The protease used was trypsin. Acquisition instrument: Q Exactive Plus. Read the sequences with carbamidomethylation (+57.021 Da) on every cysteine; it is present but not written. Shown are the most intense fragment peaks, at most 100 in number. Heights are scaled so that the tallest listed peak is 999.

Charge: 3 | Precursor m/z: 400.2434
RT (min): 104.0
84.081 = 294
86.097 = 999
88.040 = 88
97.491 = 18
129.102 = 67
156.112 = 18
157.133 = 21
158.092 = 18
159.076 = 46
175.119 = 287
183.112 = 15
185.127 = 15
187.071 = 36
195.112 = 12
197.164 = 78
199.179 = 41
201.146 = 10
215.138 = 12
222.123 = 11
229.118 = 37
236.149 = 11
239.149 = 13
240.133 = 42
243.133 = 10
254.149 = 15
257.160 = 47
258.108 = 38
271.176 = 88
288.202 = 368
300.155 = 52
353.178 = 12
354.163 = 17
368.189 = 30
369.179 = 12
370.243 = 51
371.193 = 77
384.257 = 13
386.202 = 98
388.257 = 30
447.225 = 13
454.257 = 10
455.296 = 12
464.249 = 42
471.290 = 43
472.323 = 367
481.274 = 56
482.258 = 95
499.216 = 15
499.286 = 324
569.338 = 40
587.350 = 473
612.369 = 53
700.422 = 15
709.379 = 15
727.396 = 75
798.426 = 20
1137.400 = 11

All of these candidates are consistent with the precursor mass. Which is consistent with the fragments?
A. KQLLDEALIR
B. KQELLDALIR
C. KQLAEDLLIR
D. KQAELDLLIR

The peptide is KQELLDALIR (B). The matched b and y ions number 8 for A, 11 for B, 6 for C and 5 for D.

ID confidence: high, 99%
Fragment ions: 86.097 (immonium L/I), 587.350 (y5), 288.202 (y2), 472.323 (y4), 499.286 (b4), 84.081 (immonium K-NH3), 175.119 (y1), 386.202 (b3), 482.258 (b4-NH3), 271.176 (y2-NH3), 88.040 (immonium D), 371.193 (int(QEL)), 727.396 (b6), 481.274 (b4-H2O), 612.369 (b5), 300.155 (int(LDA)), 257.160 (b2), 159.076 (int(DA-CO)), 471.290 (a4), 240.133 (b2-NH3), 569.338 (y5-H2O), 258.108 (int(QE)), 229.118 (int(LD)), 187.071 (int(DA)), 368.189 (b3-H2O), 157.133 (int(AL-CO)), 798.426 (b7), 158.092 (y1-NH3), 709.379 (b6-H2O), 185.127 (int(AL)), 384.257 (y3-NH3), 239.149 (b2-H2O), 215.138 (int(EL-CO)), 455.296 (y4-NH3), 369.179 (b3-NH3), 243.133 (int(EL)), 201.146 (y3++)